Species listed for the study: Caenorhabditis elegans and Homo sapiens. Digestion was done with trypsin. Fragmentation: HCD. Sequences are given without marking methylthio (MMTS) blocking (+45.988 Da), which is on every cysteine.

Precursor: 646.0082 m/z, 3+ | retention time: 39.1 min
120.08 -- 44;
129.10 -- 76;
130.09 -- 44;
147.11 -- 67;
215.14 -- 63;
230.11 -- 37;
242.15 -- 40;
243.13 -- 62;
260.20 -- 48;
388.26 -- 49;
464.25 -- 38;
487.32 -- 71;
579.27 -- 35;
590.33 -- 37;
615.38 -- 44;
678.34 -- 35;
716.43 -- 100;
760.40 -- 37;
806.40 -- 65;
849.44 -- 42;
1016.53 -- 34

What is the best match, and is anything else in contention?
KSQVFSTAADGQTQVQIK
Reliability: secure

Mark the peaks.
F immonium 120.08 | y1-H2O 129.10 | y1-NH3 130.09 | y1 147.11 | QT internal 230.11 | QI internal 242.15 | y2 260.20 | y3 388.26 | y4 487.32 | b5 590.33 | y5 615.38 | y6 716.43 | b7-H2O 760.40 | b8 849.44 | y9 1016.53

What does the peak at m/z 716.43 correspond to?
The peak at m/z 716.43 comes from y6, that is, the last 6 residues (TQVQIK), charge 1+.

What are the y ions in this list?
y1, y2, y3, y4, y5, y6 and y9.

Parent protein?
Heat shock protein hsp-6 (hsp-6, P11141, Caenorhabditis elegans), residues 447 to 464.

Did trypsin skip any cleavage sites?
1 altogether: after K1.